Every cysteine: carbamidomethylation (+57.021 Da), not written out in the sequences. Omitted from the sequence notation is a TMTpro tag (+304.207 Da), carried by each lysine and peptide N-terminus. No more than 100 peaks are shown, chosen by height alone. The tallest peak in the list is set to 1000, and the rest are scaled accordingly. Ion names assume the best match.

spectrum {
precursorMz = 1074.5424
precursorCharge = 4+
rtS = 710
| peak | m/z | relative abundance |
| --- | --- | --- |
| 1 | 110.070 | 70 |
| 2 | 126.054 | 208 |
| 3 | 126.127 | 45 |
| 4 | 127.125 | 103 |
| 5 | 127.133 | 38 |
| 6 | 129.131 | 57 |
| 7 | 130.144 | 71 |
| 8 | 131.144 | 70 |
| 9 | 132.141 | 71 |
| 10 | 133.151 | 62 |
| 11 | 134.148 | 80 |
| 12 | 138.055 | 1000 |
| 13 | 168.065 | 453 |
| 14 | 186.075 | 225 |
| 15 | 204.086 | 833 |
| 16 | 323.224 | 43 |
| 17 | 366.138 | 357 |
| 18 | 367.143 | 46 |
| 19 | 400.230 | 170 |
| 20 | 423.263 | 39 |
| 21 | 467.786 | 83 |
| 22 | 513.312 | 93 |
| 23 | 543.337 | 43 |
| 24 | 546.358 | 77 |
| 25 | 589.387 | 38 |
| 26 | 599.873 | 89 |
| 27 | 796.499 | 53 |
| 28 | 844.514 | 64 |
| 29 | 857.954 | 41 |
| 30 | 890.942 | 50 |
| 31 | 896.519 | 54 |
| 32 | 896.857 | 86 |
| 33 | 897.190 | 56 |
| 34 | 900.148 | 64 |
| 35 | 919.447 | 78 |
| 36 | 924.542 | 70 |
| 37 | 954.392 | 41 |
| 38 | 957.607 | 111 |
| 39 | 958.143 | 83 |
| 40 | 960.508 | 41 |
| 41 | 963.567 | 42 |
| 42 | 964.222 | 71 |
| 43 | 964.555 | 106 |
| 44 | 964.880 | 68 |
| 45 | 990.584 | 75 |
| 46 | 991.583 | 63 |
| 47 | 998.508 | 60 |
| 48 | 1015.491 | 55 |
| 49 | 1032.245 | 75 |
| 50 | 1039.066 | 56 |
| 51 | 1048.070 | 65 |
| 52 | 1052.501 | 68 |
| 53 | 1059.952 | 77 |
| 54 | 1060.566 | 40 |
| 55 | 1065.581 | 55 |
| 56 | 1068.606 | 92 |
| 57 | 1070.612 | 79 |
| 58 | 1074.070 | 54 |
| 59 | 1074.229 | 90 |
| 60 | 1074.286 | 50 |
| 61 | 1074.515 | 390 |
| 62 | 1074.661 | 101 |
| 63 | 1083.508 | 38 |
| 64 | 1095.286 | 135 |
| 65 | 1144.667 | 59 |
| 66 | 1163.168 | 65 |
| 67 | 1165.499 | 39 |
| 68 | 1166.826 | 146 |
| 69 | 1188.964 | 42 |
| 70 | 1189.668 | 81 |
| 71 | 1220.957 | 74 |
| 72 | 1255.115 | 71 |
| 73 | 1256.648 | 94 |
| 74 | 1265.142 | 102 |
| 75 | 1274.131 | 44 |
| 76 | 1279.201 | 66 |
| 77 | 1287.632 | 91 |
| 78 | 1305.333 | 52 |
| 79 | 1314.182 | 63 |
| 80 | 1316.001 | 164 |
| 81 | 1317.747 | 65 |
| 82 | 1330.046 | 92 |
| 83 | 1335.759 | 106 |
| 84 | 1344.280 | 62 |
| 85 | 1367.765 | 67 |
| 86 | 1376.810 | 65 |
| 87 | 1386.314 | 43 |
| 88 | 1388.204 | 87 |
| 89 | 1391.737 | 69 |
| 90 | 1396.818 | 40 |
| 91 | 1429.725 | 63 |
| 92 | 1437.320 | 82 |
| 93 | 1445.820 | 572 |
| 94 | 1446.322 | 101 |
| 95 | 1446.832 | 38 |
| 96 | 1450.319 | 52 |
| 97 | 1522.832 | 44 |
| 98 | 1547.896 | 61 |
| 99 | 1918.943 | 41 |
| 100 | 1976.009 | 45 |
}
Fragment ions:
| m/z | ion |
|---|---|
| 400.230 | y4 |
| 513.312 | y5 |
| 796.499 | y8 |
| 990.584 | y10 |
| 546.358 | b2 |
| 844.514 | b5 |
| 957.607 | b6 |
| 1144.667 | b19(2+) |
| 138.055 | oxonium HexNAc fragment |
| 168.065 | oxonium HexNAc-2H2O |
| 186.075 | oxonium HexNAc-H2O |
| 204.086 | oxonium HexNAc |
| 366.138 | oxonium HexHexNAc |
| 896.519 | Y0(3+) |
| 964.222 | Y1(3+) |
| 1344.280 | Y0(2+) |
| 1445.820 | Y1(2+) |
| 1074.286 | precursor(4+) |
| 110.070 | Imm-H |
| 126.127 | reporter ion |
| 127.125 | reporter ion |
| 127.133 | reporter ion |
| 129.131 | reporter ion |
| 130.144 | reporter ion |
| 131.144 | reporter ion |
| 132.141 | reporter ion |
| 133.151 | reporter ion |
| 134.148 | reporter ion |
| 367.143 | oxonium HexHexNAc 13C |
| 896.857 | Y0(3+) 13C |
| 897.190 | Y0(3+) 13C2 |
| 964.555 | Y1(3+) 13C |
| 991.583 | y10 13C |
| 1446.322 | Y1(2+) 13C |
| 1446.832 | Y1(2+) 13C2 |
Candidate peptides:
1. QLINALQINNTAVGHALVLPAGR, glycosylated (about 1607 Da of glycan, composition uncertain), taking the precursor as the M+1 isotope peak: 0.90
Neutral mass: 4294.140 Da

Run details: Species sampled: Homo sapiens. Recorded for this sample: run type: fraction series; material: spinal cord tissue; extract: high-pH reversed-phase peptide fraction; fraction: 25. Proteins were proteolysed with trypsin. The measurements used Orbitrap Astral as the mass spectrometer and HCD for fragmentation.